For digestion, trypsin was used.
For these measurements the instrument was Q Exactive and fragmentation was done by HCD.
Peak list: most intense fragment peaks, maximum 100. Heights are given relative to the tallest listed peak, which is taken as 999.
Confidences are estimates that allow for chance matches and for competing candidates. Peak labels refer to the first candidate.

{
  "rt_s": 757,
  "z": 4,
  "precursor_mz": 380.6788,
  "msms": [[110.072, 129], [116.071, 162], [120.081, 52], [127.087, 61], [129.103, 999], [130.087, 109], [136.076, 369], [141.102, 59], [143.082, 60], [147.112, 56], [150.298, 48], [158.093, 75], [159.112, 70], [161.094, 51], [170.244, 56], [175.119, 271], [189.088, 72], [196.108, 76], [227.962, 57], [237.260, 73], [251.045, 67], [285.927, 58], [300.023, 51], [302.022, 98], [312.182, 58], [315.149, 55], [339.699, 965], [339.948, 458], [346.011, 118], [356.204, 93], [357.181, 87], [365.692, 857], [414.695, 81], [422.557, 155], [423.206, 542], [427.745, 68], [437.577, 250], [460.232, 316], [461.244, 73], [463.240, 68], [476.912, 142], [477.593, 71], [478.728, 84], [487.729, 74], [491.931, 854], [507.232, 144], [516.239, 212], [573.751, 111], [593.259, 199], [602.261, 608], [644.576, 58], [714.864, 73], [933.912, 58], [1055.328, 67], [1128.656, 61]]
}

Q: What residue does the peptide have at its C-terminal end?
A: R, that is, arginine.

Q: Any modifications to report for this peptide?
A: Nope.

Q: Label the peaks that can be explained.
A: y_1 at 175.119, y_4 at 460.232, y_6++ at 365.692, y_7++ at 423.206, y_8++ at 487.729, y_9++ at 516.239, y_10++ at 573.751, y_11++ at 602.261, b_2 at 189.088, y_1-NH3 at 158.093, y_7-NH3++ at 414.695, y_8-H2O++ at 478.728, y_9-H2O++ at 507.232, y_11-H2O++ at 593.259, b_4-NH3 at 357.181, a_2 at 161.094

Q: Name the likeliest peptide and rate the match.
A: STKGDGEDNRPGMR (firm)

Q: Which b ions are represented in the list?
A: b2.

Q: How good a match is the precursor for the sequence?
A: The theoretical m/z is 380.6784, which gives an error of +1.0 ppm.

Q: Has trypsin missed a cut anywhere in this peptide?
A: 1 altogether: after K3.